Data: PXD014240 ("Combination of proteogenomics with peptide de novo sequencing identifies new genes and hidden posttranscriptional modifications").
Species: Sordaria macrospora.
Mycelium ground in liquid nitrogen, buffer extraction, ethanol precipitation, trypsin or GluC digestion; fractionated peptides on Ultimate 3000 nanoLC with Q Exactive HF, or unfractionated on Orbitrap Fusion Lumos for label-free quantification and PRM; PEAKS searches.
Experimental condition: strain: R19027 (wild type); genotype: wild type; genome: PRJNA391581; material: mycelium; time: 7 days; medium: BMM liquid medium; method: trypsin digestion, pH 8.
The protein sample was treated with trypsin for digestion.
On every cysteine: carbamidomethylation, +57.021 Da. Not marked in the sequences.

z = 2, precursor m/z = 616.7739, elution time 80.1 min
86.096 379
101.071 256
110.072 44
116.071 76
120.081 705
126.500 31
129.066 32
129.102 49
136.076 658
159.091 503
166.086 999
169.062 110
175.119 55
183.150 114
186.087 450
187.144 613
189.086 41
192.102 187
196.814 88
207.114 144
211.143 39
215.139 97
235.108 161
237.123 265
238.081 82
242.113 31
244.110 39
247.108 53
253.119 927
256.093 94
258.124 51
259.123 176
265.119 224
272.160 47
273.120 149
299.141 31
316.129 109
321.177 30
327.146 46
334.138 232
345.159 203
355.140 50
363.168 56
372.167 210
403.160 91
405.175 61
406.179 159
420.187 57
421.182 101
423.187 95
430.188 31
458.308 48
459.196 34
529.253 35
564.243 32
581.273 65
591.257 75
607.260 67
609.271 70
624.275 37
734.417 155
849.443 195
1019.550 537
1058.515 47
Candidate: YTSAWWGQSF
Estimated probability: 99%
PTMs: none | Chemical formula: C60H73N13O16 | Share of listed intensity explained: 60% | Species: Sordaria macrospora
Peaks accounted for: 166.086 [y1], 253.119 [y2], 624.275 [y5], 265.119 [b2], 423.187 [b4], 609.271 [b5], 235.108 [y2-H2O], 363.168 [y3-H2O], 420.187 [y4-H2O], 607.260 [y5-NH3], 247.108 [b2-H2O], 334.138 [b3-H2O], 405.175 [b4-H2O], 591.257 [b5-H2O], 237.123 [a2], 581.273 [a5], 186.087 [int GQ], 189.086 [int TS], 244.110 [int WG], 258.124 [int AW], 273.120 [int GQS], 372.167 [int WGQ], 430.188 [int WWG], 459.196 [int WGQS], 101.071 [Imm-Q], 120.081 [Imm-F], 136.076 [Imm-Y], 159.091 [Imm-W]